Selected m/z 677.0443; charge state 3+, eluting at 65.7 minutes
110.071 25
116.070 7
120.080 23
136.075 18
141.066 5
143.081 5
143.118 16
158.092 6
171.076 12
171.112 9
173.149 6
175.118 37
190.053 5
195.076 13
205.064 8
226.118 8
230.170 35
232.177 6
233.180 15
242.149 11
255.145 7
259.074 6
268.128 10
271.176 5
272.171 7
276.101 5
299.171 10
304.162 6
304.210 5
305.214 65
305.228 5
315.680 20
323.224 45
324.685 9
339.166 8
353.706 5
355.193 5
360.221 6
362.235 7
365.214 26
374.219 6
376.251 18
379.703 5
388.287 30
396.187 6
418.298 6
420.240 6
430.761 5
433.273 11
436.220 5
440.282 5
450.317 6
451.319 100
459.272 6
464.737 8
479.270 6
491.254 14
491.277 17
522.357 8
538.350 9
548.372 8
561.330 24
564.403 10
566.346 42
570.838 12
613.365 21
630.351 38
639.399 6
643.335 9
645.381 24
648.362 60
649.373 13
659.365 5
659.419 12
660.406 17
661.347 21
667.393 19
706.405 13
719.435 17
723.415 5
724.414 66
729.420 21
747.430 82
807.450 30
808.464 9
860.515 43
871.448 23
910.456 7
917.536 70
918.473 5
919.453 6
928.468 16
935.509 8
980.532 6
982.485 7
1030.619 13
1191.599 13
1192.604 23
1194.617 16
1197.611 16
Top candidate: [TMTpro]-AGQSVIGLQM[Oxidation]GTN[Deamidated]K[TMTpro] [high]
Modifications: a TMTpro tag on the N-terminus, oxidation on M10, deamidation on N13 and a TMTpro tag on K14
Chemical formula: C74[13C]14H151N19[15N]4O28S
Calculated monoisotopic mass: 2028.1171 Da
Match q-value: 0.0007
Organism: Homo sapiens
Neutral mass: 2028.111 Da
Marked peaks:
- 451.319: y1
- 566.346: y2
- 667.393: y3
- 724.414: y4
- 871.448: y5
- 376.251: b1
- 433.273: b2
- 561.330: b3
- 648.362: b4
- 747.430: b5
- 860.515: b6
- 917.536: b7
- 1030.619: b8
- 706.405: y4-18
- 353.706: y4-18(2+)
- 807.450: y5-64
- 935.509: y6-64
- 982.485: y6-17
- 491.254: y6-18(2+)
- 630.351: b4-18
- 729.420: b5-18
- 719.435: a5
- 143.118: int IG-28
- 171.112: int IG
- 205.064: int M[Oxidation]G
- 242.149: int LQ
- 276.101: int QM[Oxidation]
- 299.171: int GLQ
- 305.214: cleaved tag

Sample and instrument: The specimen is from Homo sapiens. Proteins were cut into peptides with trypsin. MS2 spectra: HCD, acquired on Orbitrap Exploris 480.